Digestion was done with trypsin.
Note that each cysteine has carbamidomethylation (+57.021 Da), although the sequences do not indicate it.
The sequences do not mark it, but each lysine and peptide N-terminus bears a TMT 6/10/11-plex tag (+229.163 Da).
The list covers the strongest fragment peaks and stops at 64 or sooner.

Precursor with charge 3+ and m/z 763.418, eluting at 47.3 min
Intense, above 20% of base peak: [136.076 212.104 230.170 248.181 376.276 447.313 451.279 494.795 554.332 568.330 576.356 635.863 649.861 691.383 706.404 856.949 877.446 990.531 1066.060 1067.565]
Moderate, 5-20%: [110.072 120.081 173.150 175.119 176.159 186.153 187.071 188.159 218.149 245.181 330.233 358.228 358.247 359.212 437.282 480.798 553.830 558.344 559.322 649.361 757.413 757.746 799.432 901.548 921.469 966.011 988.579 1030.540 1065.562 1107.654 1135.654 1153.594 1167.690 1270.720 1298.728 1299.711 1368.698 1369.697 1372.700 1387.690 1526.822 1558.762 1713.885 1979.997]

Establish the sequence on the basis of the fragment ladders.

Precursor m/z 763.418 at 3+ works out to 2287.232 Da neutral mass.

Reading the y ions from the C-terminus, with water plus a proton (19.018) as the start:
y1 376.276: +357.258 = K(+229.16)
y2 447.313: +71.037 = A
y3 576.356: +129.043 = E
y4 691.383: +115.027 = D
y? 877.446: +186.063 = a gap that could be W, or A + D, or E + G
y? 990.531: +113.085 = L/I
y? 1153.594: +163.063 = Y
y? 1387.690: +234.096 = a gap that could be A + Y, or F + S, or H + P
The whole peptide (MH+) lies 900.55 above the last y ion, matching an open gap

Stepping through the b ions from the N-terminus, beginning from a proton (1.007):
b1 358.228: +357.221 = Q with the terminal +229.16
b? 901.548: +543.320 = a gap that could be K(+229.16) + W
b? 988.579: +87.031 = S
b? 1135.654: +147.075 = F
b? 1526.822: +391.168 = an open gap

b 1526.822 plus y 877.446 differs from the neutral mass plus two protons by 115.02 = D
b 1526.822 plus y 691.383 differs from the neutral mass plus two protons by 71.04 = A

Putting the steps together: Q<gap 543.320>SFYLDADEAK. This is not a full sequence. Each L may be isoleucine.

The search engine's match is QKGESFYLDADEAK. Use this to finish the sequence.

The gap of 543.320 is K(tmt)GE, calculated 543.322.
The whole peptide comes to 2287.230 Da, against 2287.232 measured.

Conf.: 99%
Fragment assignments:
  376.28 y1
  447.31 y2
  576.36 y3
  691.38 y4
  877.45 y6
  990.53 y7
  1153.59 y8
  1387.69 y10
  966.01 y13++
  358.23 b1
  358.25 b2++
  901.55 b4
  451.28 b4++
  988.58 b5
  494.80 b5++
  1135.65 b6
  568.33 b6++
  649.86 b7++
  706.40 b8++
  1526.82 b9
  799.43 b10++
  856.95 b11++
  921.47 b12++
  558.34 y3-H2O
  330.23 a1
  1107.65 a6
  757.41 prec-H2O+++
  757.75 prec-NH3+++
  187.07 int GE
  120.08 F immonium
  136.08 Y immonium
  230.17 cleaved tag